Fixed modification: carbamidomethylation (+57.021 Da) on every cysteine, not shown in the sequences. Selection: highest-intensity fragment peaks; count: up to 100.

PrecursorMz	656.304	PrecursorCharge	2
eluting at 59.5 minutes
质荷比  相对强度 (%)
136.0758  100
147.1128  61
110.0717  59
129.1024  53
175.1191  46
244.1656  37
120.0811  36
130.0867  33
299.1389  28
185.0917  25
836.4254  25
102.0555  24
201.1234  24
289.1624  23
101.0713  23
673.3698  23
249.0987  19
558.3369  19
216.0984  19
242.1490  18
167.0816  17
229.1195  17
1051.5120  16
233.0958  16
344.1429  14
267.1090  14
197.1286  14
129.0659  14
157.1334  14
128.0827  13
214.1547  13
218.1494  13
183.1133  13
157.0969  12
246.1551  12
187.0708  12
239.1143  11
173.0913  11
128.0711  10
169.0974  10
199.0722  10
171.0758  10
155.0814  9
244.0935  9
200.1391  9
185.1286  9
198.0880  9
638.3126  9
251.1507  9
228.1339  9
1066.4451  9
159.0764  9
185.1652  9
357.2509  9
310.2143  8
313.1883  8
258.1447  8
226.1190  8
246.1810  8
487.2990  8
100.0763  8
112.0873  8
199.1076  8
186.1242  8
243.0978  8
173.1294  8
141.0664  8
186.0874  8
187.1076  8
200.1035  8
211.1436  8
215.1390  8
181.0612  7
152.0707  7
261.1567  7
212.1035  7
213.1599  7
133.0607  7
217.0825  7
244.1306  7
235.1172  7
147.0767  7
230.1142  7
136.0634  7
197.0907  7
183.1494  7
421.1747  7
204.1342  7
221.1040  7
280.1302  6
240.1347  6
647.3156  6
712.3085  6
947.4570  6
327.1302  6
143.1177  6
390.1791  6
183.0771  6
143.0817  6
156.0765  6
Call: EMSQYDAQLAR
How sure: 99%
Other possibilities: nothing close
Explained intensity: 24%; Backbone bonds with an ion: 7 of 10; Organism: Caenorhabditis elegans; Measured neutral mass: 1310.593 Da; Order not fixed by the main ion series: E1-M2, S3-Q4, Q8-L9
Peak annotations: 175.1191 [y1], 246.1551 [y2], 487.2990 [y4], 558.3369 [y5], 673.3698 [y6], 836.4254 [y7], 1051.5120 [y9], 1066.4451 [b9], 947.4570 [y8-NH3], 102.0555 [a1], 233.0958 [a2], 313.1883 [internal AQL], 101.0713 [immonium Q], 112.0873 [immonium R-NH3], 136.0758 [immonium Y]

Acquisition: Species in the dataset: Caenorhabditis elegans and Homo sapiens. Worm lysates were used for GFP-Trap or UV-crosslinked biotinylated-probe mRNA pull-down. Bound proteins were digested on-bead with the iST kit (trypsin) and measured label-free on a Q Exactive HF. The proteins had been digested by trypsin. Fragmentation was carried out by HCD, with Q Exactive HF as the instrument.